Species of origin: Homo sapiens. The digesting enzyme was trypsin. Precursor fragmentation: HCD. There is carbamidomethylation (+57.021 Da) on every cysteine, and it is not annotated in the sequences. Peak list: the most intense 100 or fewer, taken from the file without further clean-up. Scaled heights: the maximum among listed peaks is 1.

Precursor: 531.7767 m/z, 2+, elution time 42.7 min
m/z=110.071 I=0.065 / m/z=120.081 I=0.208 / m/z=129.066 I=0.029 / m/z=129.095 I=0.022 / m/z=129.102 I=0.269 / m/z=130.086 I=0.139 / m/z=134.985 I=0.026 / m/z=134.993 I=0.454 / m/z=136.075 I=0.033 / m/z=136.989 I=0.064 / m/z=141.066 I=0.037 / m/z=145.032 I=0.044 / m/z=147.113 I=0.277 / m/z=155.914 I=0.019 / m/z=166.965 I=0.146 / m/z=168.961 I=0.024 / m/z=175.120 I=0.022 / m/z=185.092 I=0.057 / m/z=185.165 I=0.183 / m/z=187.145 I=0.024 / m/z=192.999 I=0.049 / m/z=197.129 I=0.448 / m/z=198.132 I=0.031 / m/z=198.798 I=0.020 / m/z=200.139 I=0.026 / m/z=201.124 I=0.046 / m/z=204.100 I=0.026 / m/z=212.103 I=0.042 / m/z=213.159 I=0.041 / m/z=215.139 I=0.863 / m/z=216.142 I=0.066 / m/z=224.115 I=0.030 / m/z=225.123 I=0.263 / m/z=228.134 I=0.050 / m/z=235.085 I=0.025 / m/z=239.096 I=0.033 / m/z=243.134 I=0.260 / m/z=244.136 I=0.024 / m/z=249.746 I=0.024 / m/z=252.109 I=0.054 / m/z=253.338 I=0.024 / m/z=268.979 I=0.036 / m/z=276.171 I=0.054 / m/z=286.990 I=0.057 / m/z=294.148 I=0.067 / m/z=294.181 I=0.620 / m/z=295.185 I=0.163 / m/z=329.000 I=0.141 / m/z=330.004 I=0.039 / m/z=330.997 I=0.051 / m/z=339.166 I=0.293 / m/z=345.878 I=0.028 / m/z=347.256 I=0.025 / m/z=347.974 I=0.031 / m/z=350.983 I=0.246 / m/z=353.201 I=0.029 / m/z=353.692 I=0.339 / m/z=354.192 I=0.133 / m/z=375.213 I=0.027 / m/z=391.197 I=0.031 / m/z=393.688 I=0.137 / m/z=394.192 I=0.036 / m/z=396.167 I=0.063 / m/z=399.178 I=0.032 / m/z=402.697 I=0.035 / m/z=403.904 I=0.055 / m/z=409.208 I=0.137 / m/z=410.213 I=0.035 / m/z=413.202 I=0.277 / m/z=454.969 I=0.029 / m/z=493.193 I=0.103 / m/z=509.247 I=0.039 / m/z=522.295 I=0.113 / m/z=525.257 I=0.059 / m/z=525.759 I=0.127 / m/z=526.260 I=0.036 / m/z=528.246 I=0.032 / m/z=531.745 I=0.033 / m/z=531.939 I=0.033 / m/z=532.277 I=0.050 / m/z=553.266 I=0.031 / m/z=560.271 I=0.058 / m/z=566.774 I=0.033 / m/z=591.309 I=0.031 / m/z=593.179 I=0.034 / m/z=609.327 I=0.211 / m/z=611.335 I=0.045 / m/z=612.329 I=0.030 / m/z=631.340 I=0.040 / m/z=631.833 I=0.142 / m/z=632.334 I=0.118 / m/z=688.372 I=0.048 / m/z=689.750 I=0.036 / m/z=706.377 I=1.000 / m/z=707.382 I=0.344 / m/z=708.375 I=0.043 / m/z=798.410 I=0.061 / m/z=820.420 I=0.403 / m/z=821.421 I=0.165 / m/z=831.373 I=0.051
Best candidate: ELNPSLN[+0.9840]FK, probability 99%
PTMs: deamidation on N7; Elemental formula: C48H75N11O16; Calculated monoisotopic mass: 1061.5393 Da; Precursor error: -0.5 ppm; Backbone bonds with an ion: 7 of 8; Species: Homo sapiens; Observed mass: 1061.539 Da
What each peak is:
120.081: imm F
129.102: y1-H2O+
130.086: y1-NH3+
147.113: y1+
185.092: int. PS
200.139: int. LN-CO
201.124: int. SL
212.103: int. NP
215.139: a2+
216.142: a2+ isotope
225.123: b2-H2O+
228.134: int. LN
243.134: b2+
244.136: b2+ isotope
276.171: y2-H2O+
294.181: y2+
295.185: y2+ isotope
339.166: b3-H2O+
353.692: y6++
354.192: y6++ isotope
391.197: y3-H2O+
409.208: y3+
410.213: y3+ isotope
413.202: int. PSLN[+0.9840]
522.295: y4+
560.271: int. PSLN[+0.9840]F
591.309: y5-H2O+
609.327: y5+
688.372: y6-H2O+
706.377: y6+
707.382: y6+ isotope
820.420: y7+
821.421: y7+ isotope